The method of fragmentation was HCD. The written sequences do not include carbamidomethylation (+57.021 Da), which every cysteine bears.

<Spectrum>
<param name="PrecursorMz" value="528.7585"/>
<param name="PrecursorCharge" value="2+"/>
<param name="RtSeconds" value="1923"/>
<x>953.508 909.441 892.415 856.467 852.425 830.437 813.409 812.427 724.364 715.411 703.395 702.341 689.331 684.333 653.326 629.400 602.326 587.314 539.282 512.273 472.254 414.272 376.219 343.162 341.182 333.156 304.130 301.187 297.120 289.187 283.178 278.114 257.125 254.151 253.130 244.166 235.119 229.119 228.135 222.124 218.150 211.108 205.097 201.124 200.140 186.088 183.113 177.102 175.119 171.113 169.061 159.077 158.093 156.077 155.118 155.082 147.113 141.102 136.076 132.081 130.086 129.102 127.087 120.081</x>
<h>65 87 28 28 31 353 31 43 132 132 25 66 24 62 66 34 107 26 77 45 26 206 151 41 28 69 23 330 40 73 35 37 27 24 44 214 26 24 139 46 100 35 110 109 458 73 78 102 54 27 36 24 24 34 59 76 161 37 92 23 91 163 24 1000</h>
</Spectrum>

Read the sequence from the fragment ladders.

Converting the precursor at m/z 528.7585 (2+) to neutral mass gives 1055.502 Da.

y series, read from the C-terminus, beginning at water plus a proton (19.018):
y1 147.113: +128.095 = K
y2 218.150: +71.037 = A
y3 289.187: +71.037 = A
y4 376.219: +87.032 = S
y5 539.282: +163.063 = Y
y6 653.326: +114.044 = N
y7 724.364: +71.038 = A
y8 852.425: +128.061 = Q
y9 909.441: +57.016 = G
The gap from the last y ion to the whole peptide (MH+) is 147.07, which corresponds to F

b ladder as read from the N-terminus, with a proton (1.007) as the base:
b2 205.097: +204.090 = a gap that fits F + G (order open)
b3 333.156: +128.059 = Q

The peptide assignment is FGQANYSAAK, for which the calculated mass is 1055.504 Da.

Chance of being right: 99%
Identified fragments: 147.113 y(1); 218.150 y(2); 289.187 y(3); 376.219 y(4); 539.282 y(5); 653.326 y(6); 724.364 y(7); 852.425 y(8); 909.441 y(9); 205.097 b(2); 333.156 b(3); 129.102 y(1)-H2O; 130.086 y(1)-NH3; 200.140 y(2)-H2O; 201.124 y(2)-NH3; 892.415 y(9)-NH3; 177.102 a(2); 158.093 int. GQ-CO; 159.077 int. SA; 186.088 int. GQ; 257.125 int. GQA; 278.114 int. NY; 120.081 imm. F; 136.076 imm. Y